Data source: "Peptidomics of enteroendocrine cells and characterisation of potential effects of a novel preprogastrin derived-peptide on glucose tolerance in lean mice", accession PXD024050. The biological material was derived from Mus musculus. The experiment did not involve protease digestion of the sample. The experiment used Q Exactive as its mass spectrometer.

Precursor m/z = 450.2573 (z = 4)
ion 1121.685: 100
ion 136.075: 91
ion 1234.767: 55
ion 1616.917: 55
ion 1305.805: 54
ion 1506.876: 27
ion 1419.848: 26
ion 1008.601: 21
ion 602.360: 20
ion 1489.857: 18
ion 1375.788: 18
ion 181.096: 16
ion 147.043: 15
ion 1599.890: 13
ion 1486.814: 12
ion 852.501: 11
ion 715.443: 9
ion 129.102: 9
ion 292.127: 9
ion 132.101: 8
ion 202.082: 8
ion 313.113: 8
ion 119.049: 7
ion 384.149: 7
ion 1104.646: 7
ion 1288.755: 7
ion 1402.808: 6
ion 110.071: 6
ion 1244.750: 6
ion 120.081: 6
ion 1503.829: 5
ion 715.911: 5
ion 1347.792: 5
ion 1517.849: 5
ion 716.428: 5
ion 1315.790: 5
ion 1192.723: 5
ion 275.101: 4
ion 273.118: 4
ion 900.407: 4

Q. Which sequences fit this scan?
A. YQSNAILRHLGRSLGL, probability 99%

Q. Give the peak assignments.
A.
m/z 132.101: y1
m/z 602.360: y6
m/z 715.443: y7
m/z 852.501: y8
m/z 1008.601: y9
m/z 1121.685: y10
m/z 1234.767: y11
m/z 1305.805: y12
m/z 1419.848: y13
m/z 1506.876: y14
m/z 292.127: b2
m/z 1489.857: y14-17
m/z 1616.917: y15-18
m/z 275.101: b2-17
m/z 202.082: SN internal
m/z 273.118: SNA internal
m/z 110.071: immonium H
m/z 136.075: immonium Y

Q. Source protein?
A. Glutathione S-transferase P 2 (Gstp2, P46425), residues 64 to 79 (not unique: other genes encoding it, 1).

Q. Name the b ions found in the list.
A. b2.

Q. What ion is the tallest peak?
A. The peak at m/z 1121.685 belongs to y10, i.e. the last 10 residues (LRHLGRSLGL), charge 1+.